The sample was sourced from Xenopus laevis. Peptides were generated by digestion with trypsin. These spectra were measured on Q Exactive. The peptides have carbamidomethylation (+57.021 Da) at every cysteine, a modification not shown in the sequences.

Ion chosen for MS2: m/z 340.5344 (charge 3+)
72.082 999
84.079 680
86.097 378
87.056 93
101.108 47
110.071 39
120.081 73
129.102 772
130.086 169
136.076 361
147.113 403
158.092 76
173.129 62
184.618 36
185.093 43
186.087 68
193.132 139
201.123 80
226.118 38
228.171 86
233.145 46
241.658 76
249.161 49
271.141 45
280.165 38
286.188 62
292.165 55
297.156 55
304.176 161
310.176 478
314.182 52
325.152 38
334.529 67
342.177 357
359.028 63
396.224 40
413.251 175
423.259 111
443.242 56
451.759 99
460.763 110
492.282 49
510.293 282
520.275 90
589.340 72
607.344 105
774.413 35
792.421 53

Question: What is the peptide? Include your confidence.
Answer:
- VKNAPSLYK (prob. 0.99)

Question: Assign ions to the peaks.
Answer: immonium V (72.082) | y1-H2O (129.102) | y2 (310.176) | y1 (147.113) | immonium L/I (86.097) | immonium Y (136.076) | y4 (510.293) | b4 (413.251) | y1-NH3 (130.086) | y5²⁺ (304.176) | y3 (423.259) | y8²⁺ (460.763) | y5 (607.344) | y8-H2O²⁺ (451.759) | immonium N (87.056) | b2 (228.171) | int. SL (201.123) | int. NA-CO (158.092) | y5-H2O (589.340) | int. NA (186.087) | p-H2O³⁺ (334.529) | int. SL-CO (173.129) | y2-H2O (292.165) | y7 (792.421) | int. KNA (314.182) | y4-H2O (492.282) | immonium K (101.108) | int. PS (185.093) | b4-NH3 (396.224) | y7-H2O (774.413)

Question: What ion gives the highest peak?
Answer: The signal at m/z 72.082 is annotated immonium V: the immonium ion of valine.

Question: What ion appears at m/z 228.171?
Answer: m/z 228.171 is assigned as b2, that is, the first 2 residues (VK), charge 1+.

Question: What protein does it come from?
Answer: Vitellogenin B1 (vtg b1, Q7SZF6), residues 425 to 433; number of other genes with the same peptide: 1.